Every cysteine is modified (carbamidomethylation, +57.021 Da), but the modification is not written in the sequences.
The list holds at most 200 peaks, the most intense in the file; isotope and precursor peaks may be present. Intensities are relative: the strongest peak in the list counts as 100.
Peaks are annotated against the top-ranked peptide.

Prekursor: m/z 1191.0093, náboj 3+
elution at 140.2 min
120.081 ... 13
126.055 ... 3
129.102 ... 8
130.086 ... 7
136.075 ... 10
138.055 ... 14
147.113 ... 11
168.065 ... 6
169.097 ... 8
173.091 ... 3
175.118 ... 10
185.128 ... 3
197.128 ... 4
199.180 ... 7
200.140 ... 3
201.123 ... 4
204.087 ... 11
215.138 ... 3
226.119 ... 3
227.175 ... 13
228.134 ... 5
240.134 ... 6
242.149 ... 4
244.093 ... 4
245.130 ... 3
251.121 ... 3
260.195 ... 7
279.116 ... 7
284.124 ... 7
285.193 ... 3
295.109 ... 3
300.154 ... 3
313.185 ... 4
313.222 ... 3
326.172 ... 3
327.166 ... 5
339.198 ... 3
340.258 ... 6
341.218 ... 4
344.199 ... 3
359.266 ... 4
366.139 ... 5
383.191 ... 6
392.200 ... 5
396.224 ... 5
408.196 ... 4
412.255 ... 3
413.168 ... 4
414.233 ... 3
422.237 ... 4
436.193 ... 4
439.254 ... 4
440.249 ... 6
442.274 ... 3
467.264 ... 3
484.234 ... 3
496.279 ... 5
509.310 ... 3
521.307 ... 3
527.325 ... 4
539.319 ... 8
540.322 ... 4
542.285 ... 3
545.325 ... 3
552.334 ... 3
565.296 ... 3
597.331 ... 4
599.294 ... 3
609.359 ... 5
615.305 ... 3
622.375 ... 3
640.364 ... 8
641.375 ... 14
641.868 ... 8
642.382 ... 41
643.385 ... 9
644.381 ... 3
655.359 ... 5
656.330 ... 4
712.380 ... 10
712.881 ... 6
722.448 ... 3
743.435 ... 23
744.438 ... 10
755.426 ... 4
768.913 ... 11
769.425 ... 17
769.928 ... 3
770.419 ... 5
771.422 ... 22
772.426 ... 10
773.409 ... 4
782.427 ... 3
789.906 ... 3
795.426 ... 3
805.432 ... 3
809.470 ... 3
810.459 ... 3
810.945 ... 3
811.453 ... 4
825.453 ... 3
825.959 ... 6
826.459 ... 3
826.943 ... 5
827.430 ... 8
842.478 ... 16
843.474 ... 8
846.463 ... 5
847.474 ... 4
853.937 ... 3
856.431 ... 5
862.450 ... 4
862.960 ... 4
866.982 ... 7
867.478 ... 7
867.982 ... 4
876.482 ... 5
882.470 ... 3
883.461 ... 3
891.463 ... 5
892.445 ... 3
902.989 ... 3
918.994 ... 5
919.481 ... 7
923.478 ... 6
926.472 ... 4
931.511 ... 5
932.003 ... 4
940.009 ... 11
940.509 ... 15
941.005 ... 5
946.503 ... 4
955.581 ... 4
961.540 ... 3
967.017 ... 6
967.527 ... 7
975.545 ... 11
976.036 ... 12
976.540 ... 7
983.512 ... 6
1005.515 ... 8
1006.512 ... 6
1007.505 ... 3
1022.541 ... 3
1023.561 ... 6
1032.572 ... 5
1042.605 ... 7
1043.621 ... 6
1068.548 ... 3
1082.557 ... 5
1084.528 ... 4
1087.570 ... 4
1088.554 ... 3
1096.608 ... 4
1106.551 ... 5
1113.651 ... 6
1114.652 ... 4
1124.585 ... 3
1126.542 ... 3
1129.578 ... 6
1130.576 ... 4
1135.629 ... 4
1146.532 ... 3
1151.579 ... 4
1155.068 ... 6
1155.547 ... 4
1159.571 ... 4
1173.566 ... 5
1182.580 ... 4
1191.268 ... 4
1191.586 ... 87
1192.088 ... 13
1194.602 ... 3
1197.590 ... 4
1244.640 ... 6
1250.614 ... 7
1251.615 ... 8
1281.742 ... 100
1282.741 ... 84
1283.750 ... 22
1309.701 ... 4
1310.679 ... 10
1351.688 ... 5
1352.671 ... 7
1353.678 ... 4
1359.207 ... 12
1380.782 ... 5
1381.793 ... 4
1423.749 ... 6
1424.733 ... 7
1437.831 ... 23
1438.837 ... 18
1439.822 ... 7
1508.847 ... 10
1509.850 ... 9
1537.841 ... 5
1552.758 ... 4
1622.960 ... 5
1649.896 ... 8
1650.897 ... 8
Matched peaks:
ion	m/z
y13+	1281.742
y13+ iso1	1282.741
y6+	642.382
y15+	1437.831
y7+	743.435
y13+ iso2	1283.750
y15+ iso1	1438.837
b19++ iso1	940.509
y13++	641.375
b2+	227.175
b15++	768.913
b19++	940.009
y1+	147.113
b20++	975.545
y16+	1508.847
y7+ iso1	744.438
b14++	712.380
y6+ iso1	643.385
y16+ iso1	1509.850
PAASLV internal	539.319
b8+	827.430
y1-H2O+	129.102
b16+	1649.896
PA internal	169.097
b16+ iso1	1650.897
a2+	199.180
b17-H2O++	866.982
b17-H2O++ iso1	867.478
y2+	260.195
b20-NH3++ iso1	967.527
y10+	1042.605
y1-NH3+	130.086
PAD internal	284.124
b14++ iso1	712.881
PADV internal	383.191
b16++ iso1	825.959
b9+	983.512
PAASL internal	440.249
y11+	1113.651
b14+	1423.749
b20-NH3++	967.017
b21-NH3++	1023.561
PAA internal	240.134
b3+	340.258
IN internal	228.134
y14+	1380.782
b19-NH3++	931.511
PADVI internal	496.279
b19++ iso2	941.005
PAAS internal	327.166
b6+	655.359
y3+	359.266
VP internal	197.128
b23-NH3++	1087.570
y14+ iso1	1381.793
y9+	955.581
GAL internal	242.149
b13+	1309.701
SL internal	201.123
y11-NH3+	1096.608
y6-NH3++	313.185
PAASLV internal iso1	540.322
INL internal	341.218
y5-H2O+	527.325
y11+ iso1	1114.652
b17-H2O++ iso2	867.982
y5+	545.325
y21++	961.540
b16++	825.453
LT internal	215.138
LAD internal	300.154
b18-NH3++	902.989
b16++ iso2	826.459
LA internal	185.128
IN-CO internal	200.140
TA internal	173.091
Best candidate: LLLADEN[Deamidated]GRVGGINLLTAGALAGVPAASLVTPADVIK - 85%; none of these - 15%
Modified residues: deamidation on N7; Calculated monoisotopic mass: 3570.0032 Da; Mass error: +0.8 ppm; Share of listed intensity explained: 50%; Cleavages seen: 24 of 36; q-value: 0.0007; Organism: Mus musculus

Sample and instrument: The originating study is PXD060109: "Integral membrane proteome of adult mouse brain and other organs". The sample material stems from Mus musculus. Experimental condition: genotype: wild type; material: skeletal muscle; extract: integral membrane fraction (carbonate-extracted); time: adult. Digestion enzyme: trypsin.